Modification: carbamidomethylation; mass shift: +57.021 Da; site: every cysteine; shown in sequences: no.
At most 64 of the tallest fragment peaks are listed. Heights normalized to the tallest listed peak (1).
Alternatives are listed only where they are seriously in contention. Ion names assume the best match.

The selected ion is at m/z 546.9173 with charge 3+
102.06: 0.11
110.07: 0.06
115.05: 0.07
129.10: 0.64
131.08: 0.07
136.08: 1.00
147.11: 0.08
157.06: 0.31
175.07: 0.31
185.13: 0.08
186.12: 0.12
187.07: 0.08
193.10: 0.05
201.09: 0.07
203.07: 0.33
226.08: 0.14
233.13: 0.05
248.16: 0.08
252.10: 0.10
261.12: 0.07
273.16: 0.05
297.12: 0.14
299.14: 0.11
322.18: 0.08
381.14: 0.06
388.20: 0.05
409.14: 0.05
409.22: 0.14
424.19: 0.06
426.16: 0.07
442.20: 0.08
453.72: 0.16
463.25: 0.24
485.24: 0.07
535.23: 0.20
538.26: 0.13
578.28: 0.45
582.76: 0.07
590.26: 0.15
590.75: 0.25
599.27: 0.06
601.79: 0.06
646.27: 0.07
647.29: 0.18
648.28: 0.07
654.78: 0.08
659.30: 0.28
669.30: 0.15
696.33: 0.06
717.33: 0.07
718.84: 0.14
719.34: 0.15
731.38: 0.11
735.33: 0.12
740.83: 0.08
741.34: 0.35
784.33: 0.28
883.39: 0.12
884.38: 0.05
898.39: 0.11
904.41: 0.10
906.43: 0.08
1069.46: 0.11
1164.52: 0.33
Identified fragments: y1-H2O+ at 129.10 | Imm-Y at 136.08 | y1+ at 147.11 | a2+ at 175.07 | b2+ at 203.07 | y2+ at 248.16 | SGK internal at 273.16 | PYY internal at 424.19 | y4+ at 463.25 | y5+ at 578.28 | y9++ at 582.76 | b7-H2O+ at 717.33 | y12++ at 718.84 | y12++ M+1 at 719.34 | b7+ at 735.33 | y6+ at 741.34 | b8+ at 898.39 | y7+ at 904.41 | y9+ at 1164.52
Interpretation: SDSGKPYYYN(+0.98)SQTK, firm
PTMs: deamidation on N10; Elemental formula: C72H103N17O27; Monoisotopic mass: 1637.7209 Da; Precursor mass error: +5.6 ppm; Intensity explained: 49%; Source protein: Pre-mRNA-processing factor 40 homolog A (PRPF40A, O75400); Residues whose order the peaks leave open: S1-D2, S3-K5, P6-Y7, S11-Q12

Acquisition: The sample analysed here came from Homo sapiens. Sample conditions: material: FFPE prostate tissue; extract: whole cell protein extract; method: super-SILAC spike-in, SAX fractionation, Q Exactive. The protease used was trypsin. MS2 fragmentation method: HCD.